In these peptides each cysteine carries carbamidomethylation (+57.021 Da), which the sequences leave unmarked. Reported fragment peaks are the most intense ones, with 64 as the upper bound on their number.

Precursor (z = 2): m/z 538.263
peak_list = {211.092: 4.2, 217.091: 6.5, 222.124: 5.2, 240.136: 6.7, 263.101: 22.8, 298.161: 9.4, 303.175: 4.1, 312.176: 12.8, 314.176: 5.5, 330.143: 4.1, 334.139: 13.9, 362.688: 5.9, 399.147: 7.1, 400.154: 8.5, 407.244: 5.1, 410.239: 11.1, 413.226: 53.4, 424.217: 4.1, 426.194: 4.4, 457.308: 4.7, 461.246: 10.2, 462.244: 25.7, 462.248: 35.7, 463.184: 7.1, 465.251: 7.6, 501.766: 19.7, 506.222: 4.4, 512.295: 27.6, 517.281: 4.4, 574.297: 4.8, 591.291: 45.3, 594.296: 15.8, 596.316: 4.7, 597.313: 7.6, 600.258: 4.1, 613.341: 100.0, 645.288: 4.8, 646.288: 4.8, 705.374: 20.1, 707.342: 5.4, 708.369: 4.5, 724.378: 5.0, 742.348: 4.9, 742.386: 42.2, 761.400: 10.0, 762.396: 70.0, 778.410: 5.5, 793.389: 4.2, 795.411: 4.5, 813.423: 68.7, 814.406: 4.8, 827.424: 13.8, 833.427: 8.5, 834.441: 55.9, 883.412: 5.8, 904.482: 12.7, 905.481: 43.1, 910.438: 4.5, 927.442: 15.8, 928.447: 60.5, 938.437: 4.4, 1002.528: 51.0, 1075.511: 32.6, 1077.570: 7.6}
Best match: FDAETVTHR (prob. 99%)
Modifications: none; Molecular formula: C46H70N14O16; Explained intensity: 43%; Cleavages seen: 7 of 8; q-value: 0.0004; Protein: S-adenosylmethionine-dependent methyltransferase (CCNA_00065, A0A0H3C5V4); Species: Caulobacter vibrioides; Precursor neutral mass: 1074.511 Da; Termini: one end was not made by the enzyme; Residues the ladder does not order: H8-R9
Explained peaks:
y5 613.341
y7 813.423
y8 928.447
y3 413.226
y6 742.386
parent 1075.511
y4 512.295
b2 263.101
b3 334.139
y2 312.176
b4 463.184
y6-H2O 2+ 362.688
y6-H2O 724.378
b6-H2O 645.288
y5-NH3 596.316
y7-H2O 795.411
y8-H2O 910.438

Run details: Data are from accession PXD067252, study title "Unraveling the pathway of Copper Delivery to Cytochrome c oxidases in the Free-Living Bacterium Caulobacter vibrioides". The sample was sourced from Caulobacter vibrioides NA1000. The digest was prepared with trypsin. For these measurements the instrument was timsTOF Pro.